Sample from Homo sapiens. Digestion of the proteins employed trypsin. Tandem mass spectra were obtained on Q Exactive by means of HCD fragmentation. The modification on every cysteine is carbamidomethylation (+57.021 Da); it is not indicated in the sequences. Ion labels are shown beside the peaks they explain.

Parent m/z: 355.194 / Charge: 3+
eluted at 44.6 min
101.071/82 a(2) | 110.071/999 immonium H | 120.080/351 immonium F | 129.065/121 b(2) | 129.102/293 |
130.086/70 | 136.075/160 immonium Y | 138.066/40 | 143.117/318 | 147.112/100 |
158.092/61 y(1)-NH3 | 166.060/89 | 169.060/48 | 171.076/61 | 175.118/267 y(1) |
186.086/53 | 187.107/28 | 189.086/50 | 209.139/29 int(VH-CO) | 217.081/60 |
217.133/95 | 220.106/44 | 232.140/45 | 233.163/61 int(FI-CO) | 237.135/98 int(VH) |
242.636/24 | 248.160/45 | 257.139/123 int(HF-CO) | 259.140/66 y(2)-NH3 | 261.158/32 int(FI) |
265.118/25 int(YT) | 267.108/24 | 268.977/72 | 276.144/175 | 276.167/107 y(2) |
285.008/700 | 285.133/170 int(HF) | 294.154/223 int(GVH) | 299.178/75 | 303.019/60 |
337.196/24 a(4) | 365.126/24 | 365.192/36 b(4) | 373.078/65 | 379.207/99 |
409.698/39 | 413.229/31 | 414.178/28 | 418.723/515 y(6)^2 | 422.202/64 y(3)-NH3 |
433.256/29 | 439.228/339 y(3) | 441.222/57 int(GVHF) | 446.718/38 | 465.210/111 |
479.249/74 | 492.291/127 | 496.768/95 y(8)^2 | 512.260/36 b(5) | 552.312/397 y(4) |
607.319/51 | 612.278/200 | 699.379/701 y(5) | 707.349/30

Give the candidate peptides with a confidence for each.
#1 AGVHFIYTR (high, 99%)

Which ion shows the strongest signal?
Peak m/z 110.071 -> immonium H: the immonium ion of histidine.